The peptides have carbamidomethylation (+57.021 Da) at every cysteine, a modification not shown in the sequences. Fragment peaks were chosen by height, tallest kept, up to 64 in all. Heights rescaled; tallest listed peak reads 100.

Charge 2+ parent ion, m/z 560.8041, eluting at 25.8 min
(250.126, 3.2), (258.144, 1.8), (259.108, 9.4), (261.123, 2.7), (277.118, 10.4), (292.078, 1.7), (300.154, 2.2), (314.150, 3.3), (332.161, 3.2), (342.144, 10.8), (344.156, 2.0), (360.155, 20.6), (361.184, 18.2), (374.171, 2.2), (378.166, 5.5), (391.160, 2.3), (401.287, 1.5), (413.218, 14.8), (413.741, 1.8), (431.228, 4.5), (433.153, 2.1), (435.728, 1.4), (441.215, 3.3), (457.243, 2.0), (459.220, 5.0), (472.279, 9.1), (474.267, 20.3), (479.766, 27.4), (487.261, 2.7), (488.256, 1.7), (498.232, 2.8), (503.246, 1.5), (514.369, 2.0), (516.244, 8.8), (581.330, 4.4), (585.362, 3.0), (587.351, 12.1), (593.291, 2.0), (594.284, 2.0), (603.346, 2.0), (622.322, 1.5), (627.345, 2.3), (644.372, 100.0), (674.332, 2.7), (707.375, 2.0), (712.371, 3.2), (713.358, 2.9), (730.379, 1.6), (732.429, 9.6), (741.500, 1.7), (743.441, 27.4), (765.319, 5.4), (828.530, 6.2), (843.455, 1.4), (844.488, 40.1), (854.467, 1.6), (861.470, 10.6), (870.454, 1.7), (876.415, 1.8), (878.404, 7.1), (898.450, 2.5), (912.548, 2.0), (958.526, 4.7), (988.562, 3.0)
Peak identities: 644.37 -> y6; 844.49 -> y8; 743.44 -> y7; 360.16 -> b3-H2O; 474.27 -> y4; 361.18 -> y3; 587.35 -> y5; 277.12 -> b2; 259.11 -> b2-H2O; 516.24 -> b5-H2O; 378.17 -> b3; 459.22 -> b4-H2O; 627.35 -> y6-NH3; 300.15 -> internal-LGE; 457.24 -> y4-NH3; 344.16 -> y3-NH3; 413.74 -> y8-H2O++; 258.14 -> internal-TVG
Sequences that fit: {"EFTVGLLGER": "99%"}
Mods: none
Precursor error: +1.1 ppm
Explained intensity: 60%
Backbone bonds with an ion: 6 of 9
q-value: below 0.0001
Stretches of unproven order: E1-F2, G8-R10
Another precursor seems to contribute: YPEFLPEVK/2 at m/z 561.30, with 261.12 -> b2; 472.28 -> y4; 585.36 -> y5; 732.43 -> y6; 861.47 -> y7; 876.42 -> b7; 958.53 -> y8

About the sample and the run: Sample species: Myxococcus xanthus. Recorded for this sample: material: cells; treatment: biotin 100 µM and cephalexin 35 µg/ml; time: 4 h; medium: 1% CTT liquid medium; extract: streptavidin enrichment of biotinylated proteins, on-bead tryptic digest. Digestion of the proteins employed trypsin. Acquired on Orbitrap Exploris 480 with HCD.